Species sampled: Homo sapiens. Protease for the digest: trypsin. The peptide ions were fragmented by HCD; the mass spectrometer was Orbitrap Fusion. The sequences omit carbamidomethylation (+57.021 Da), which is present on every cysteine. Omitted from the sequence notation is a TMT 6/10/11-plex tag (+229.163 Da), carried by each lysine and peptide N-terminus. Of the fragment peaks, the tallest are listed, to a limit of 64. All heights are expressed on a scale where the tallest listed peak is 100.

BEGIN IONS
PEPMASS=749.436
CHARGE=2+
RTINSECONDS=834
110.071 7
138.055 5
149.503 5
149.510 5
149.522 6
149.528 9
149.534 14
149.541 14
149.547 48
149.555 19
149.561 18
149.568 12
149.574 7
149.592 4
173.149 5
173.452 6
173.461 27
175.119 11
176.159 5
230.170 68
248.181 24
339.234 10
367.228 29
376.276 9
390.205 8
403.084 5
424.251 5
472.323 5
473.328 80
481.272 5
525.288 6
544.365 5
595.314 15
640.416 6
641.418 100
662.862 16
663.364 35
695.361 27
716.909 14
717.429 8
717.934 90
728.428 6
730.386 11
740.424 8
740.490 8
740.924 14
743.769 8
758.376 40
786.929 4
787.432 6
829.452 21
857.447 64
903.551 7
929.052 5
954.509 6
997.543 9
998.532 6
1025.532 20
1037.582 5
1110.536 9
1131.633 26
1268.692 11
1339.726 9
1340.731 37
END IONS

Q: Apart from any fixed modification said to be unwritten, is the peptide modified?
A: The answer is no.

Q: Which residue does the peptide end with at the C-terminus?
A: Lysine, K.

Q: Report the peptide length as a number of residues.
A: Its length is 10 residues.

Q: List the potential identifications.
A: HGGNYVPAPK [near certain, 99%]

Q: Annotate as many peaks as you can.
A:
H immonium 110.071
whole tag 230.170
a1+ 339.234
b1+ 367.228
y1+ 376.276
b2+ 424.251
y2+ 473.328
b3+ 481.272
y3+ 544.365
b4+ 595.314
y4+ 641.418
a5+ 730.386
prec-H2O++ 740.424
y5+ 740.490
prec-NH3++ 740.924
b5+ 758.376
a6+ 829.452
b6+ 857.447
y6+ 903.551
a8+ 997.543
b8+ 1025.532
y9+ 1131.633

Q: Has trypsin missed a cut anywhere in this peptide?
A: There are none.

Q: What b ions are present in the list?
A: b1, b2, b3, b4, b5, b6 and b8.

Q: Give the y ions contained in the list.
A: y1, y2, y3, y4, y5, y6 and y9.

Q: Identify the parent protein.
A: Protein OSCP1 (OSCP1, Q8WVF1), residues 233 to 242.